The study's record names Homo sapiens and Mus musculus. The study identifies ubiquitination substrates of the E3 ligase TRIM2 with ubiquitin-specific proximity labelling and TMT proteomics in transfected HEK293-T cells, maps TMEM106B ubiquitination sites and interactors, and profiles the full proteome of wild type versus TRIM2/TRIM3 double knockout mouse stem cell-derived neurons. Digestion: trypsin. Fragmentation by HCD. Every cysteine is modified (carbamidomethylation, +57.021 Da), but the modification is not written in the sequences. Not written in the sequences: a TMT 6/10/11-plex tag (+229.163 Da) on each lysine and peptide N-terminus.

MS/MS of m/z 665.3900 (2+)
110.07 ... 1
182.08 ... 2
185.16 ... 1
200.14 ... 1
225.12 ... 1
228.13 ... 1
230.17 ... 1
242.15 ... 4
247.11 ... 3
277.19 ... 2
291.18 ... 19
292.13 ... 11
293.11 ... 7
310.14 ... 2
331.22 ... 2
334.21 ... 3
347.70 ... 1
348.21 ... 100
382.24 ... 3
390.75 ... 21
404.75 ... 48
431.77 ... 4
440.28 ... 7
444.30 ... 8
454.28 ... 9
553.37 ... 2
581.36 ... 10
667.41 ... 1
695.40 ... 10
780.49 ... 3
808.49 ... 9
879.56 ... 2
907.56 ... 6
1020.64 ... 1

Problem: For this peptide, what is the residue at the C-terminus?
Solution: Tyrosine, symbol Y.

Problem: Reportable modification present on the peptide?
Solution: None.

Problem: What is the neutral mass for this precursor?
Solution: That works out to 1328.765 Da: (m/z − 1.00728) × 2.

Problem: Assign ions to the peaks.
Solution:
110.07	Imm-H
182.08	y1
200.14	int NL-CO
228.13	int NL
230.17	intact tag
242.15	int IQ
292.13	y2-H2O
293.11	y2-NH3
310.14	y2
331.22	b1
348.21	b4++
404.75	b5++
440.28	int NLVI
444.30	b2
454.28	b6++
553.37	a3
581.36	b3
667.41	a4
695.40	b4
780.49	a5
808.49	b5
879.56	a6
907.56	b6
1020.64	b7

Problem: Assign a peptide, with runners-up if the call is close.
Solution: TLHNLVIQY, probability 0.99

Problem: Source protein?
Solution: Kinesin light chain 1 (KLC1, Q07866, Homo sapiens), residues 215 to 223; the same sequence is also encoded elsewhere (other genes: 7).

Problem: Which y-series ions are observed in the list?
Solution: y1 and y2.

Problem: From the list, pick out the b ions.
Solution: b1, b2, b3, b4, b5, b6 and b7.

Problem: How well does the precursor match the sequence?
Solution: Against the calculated m/z of 665.3900, the error is -0.1 ppm.